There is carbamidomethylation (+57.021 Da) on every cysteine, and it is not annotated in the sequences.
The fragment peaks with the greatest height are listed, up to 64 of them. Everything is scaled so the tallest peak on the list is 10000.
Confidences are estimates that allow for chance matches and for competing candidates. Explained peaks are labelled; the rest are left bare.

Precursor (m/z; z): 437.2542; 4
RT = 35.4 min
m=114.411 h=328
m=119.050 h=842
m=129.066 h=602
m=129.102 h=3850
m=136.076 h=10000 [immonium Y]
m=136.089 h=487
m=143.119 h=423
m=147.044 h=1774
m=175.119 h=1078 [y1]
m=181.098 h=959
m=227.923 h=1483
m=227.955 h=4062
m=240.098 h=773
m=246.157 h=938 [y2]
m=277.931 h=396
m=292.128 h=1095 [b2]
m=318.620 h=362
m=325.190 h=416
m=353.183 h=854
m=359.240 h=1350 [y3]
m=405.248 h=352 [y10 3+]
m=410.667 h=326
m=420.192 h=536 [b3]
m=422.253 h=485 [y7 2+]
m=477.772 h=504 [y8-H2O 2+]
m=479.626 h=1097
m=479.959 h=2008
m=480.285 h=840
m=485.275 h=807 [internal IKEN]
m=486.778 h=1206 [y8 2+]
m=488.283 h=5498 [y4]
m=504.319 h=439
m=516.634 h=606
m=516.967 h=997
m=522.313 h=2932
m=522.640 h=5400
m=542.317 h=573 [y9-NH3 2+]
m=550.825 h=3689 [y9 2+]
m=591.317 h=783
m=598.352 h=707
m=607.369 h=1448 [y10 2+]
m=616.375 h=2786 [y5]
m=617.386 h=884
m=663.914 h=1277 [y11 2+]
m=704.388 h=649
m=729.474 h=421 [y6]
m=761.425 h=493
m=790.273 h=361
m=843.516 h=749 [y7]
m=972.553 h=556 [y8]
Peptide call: YQQLIKENLKEIAR (confidence 99%)
PTMs: none
Formula: C78H132N22O23
Theoretical neutral mass: 1744.9836 Da
Share of listed intensity explained: 49%
Backbone bonds with an ion: 12 of 13
Order not shown by the fragments: Y1-Q2

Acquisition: Species listed for the study: Mus musculus and Heterocephalus glaber. Sample conditions: extract: in-gel tryptic digest. The enzyme used for digestion was trypsin. How were the spectra acquired? On Orbitrap Exploris 480, using HCD.